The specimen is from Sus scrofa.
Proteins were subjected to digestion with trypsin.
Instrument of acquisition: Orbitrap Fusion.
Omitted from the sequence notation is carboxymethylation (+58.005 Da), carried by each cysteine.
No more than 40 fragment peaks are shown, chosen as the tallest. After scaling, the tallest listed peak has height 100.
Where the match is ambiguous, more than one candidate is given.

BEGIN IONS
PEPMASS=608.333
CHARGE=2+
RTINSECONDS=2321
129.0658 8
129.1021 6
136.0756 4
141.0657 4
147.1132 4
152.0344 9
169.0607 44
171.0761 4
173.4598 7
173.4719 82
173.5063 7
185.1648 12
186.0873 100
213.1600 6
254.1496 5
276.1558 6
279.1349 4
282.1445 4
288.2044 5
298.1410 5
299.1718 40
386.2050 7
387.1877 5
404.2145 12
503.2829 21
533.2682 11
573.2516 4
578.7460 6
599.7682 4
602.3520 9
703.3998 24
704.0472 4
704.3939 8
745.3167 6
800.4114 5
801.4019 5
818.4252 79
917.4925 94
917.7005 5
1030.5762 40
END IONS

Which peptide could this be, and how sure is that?
GQIVDTVVQEK (confidence 99%)

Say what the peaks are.
- y1-H2O, 129.1021
- y1, 147.1132
- b2-NH3, 169.0607
- int. IV-CO, 185.1648
- b2, 186.0873
- int. IV, 213.1600
- y2, 276.1558
- b3-NH3, 282.1445
- b3, 299.1718
- y3-H2O, 386.2050
- y3-NH3, 387.1877
- y3, 404.2145
- y4, 503.2829
- y5, 602.3520
- y6, 703.3998
- y7-H2O, 800.4114
- y7-NH3, 801.4019
- y7, 818.4252
- y8, 917.4925
- y9, 1030.5762

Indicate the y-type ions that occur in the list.
y1, y2, y3, y4, y5, y6, y7, y8 and y9.

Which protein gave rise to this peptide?
Catechol O-methyltransferase (A0A8D1T9I2), residues 96 to 106; number of other genes with the same peptide: 5.